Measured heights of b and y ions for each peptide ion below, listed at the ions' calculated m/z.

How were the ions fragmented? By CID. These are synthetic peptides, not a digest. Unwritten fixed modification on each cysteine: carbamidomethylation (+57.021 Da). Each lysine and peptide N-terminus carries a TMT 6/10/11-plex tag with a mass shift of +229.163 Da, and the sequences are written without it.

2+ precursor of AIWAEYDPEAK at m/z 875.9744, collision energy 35
1450.742; 2 y10+
1375.673; 2 b10+
1337.657; 6 y9+
1304.636; 3 b9+
1151.578; 7 y8+
1080.541; 16 y7+
1078.541; 68 b7+
963.514; 6 b6+
951.498; 7 y6+
800.450; 16 b5+
788.435; 6 y5+
673.408; 100 y4+
671.408; 9 b4+
600.371; 9 b3+
576.355; 4 y3+
476.253; 3 y6++
447.313; 13 y2+
414.291; 11 b2+
376.276; 12 y1+
301.207; 6 b1+

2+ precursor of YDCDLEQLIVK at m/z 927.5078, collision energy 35
1478.740; 32 b10+
1461.782; 15 y10+
1379.671; 43 b9+
1346.755; 34 y9+
1266.587; 41 b8+
1186.724; 7 y8+
1153.503; 35 b7+
1071.698; 64 y7+
1025.445; 39 b6+
958.613; 13 y6+
896.402; 24 b5+
829.571; 24 y5+
783.318; 100 b4+
701.512; 18 y4+
668.291; 5 b3+
588.428; 27 y3+
508.260; 44 b2+
475.344; 38 y2+
393.234; 8 b1+
376.276; 41 y1+

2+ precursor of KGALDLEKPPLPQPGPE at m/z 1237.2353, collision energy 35
1887.042; 3 y16+
1850.172; 39 b11+
1645.900; 3 y13+
1640.035; 3 b9+
1542.982; 100 b8+
1530.873; 20 y12+
1417.789; 2 y11+
1288.746; 14 y10+
1185.724; 30 b7+
1163.709; 8 b16++
1115.182; 13 b15++
1086.672; 2 b14++
1056.682; 7 b6+
1038.145; 89 b13++
974.116; 4 b12++
943.598; 65 b5+
931.488; 79 y9+
925.590; 49 b11++
915.514; 1 y15++
879.996; 2 y14++
869.048; 2 b10++
834.436; 3 y8+
828.571; 7 b4+
820.521; 10 b9++
771.995; 26 b8++
737.383; 2 y7+
715.487; 6 b3+
644.450; 2 b2+
624.299; 14 y6+
587.428; 10 b1+
399.187; 18 y4+

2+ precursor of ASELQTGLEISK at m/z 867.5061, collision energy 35
1433.805; 36 y11+
1358.736; 20 b11+
1346.773; 15 y10+
1271.704; 47 b10+
1217.730; 59 y9+
1158.620; 90 b9+
1104.646; 46 y8+
1029.578; 44 b8+
976.588; 97 y7+
916.494; 31 b7+
875.540; 60 y6+
859.472; 26 b6+
818.518; 22 y5+
758.425; 100 b5+
705.434; 58 y4+
630.366; 56 b4+
576.392; 79 y3+
517.282; 92 b3+
463.308; 77 y2+
388.239; 18 b2+
376.276; 32 y1+
301.207; 16 b1+

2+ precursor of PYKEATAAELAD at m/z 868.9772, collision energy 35
1419.788; 1 b9+
1290.746; 2 b8+
1219.709; 2 b7+
1148.672; 2 b6+
1047.624; 2 b5+
976.587; 2 b4+
847.544; 44 b3+
802.458; 66 b11++
766.940; 70 b10++
761.368; 1 y8+
710.398; 100 b9++
690.330; 2 y7+
645.877; 23 b8++
610.358; 14 b7++
589.283; 1 y6+
574.839; 7 b6++